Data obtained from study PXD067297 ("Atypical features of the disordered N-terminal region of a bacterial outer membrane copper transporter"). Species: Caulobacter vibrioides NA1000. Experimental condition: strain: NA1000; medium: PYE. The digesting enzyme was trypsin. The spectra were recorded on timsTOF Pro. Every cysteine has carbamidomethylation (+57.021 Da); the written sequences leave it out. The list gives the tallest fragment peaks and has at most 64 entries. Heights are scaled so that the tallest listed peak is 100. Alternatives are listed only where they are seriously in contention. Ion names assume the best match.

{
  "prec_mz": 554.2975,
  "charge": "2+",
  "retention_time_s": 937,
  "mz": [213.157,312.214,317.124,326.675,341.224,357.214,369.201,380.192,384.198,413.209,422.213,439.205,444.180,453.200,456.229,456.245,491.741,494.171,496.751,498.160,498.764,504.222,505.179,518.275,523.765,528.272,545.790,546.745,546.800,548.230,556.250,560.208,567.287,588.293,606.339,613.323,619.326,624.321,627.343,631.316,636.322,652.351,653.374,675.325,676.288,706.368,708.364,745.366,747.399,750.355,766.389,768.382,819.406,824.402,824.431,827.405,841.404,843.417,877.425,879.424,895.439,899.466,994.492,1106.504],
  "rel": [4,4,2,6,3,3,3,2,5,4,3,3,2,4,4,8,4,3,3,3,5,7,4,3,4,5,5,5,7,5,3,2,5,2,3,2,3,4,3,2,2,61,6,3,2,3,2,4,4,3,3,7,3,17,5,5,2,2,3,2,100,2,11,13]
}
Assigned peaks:
y(3) 369.201
y(4) 456.229
y(6) 652.351
y(6) 2+ 326.675
y(7) 2+ 384.198
y(8) 824.402
y(9) 895.439
y(10) 994.492
b(2) 213.157
b(4) 341.224
b(5) 456.245
y(4)-NH3 439.205
y(7)-NH3 750.355
y(9)-H2O 877.425
precursor-NH3 2+ 545.790
Sequence: LVAGDPVSGHR (prob. 99%)
Mods: none | Elemental formula: C47H78N16O15 | Precursor mass error: -2.5 ppm | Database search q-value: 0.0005 | Source protein: Protein-glutamate methylesterase/protein-glutamine glutaminase 1 (cheB1, O87717) | Organism: Caulobacter vibrioides | Measured neutral mass: 1106.580 Da